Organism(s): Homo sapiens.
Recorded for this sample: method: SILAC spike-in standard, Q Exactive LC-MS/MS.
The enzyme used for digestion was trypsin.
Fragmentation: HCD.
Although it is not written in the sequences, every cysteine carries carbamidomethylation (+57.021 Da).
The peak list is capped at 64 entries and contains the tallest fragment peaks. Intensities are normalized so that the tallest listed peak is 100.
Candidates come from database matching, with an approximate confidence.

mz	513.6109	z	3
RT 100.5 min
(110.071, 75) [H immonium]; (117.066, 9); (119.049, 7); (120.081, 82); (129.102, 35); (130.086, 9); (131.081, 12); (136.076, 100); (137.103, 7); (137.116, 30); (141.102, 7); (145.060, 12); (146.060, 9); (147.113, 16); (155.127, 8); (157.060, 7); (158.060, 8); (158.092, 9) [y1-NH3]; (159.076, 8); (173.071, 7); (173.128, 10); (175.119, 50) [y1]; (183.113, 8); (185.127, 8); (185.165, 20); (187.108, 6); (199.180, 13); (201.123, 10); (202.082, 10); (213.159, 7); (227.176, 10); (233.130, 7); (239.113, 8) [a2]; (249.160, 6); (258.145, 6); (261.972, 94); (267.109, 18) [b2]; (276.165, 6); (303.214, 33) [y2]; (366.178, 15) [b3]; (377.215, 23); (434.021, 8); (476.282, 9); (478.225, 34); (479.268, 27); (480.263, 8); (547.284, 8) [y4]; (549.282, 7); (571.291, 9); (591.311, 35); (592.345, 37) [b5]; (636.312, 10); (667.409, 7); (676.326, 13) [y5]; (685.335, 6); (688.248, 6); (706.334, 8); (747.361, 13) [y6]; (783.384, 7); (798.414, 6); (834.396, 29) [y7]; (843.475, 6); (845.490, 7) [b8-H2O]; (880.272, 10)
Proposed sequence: HEVLLISAEQ[Deamidated]DKR (confidence 99%)
Modified residues: deamidation on Q10
Chemical formula: C66H111N19O23
Calculated monoisotopic mass: 1537.8100 Da
Precursor mass error: +0.6 ppm
Bonds covered: 9 of 12
Protein match: Vigilin (HDLBP, Q00341)
Position in protein: 210-222
Organism: Homo sapiens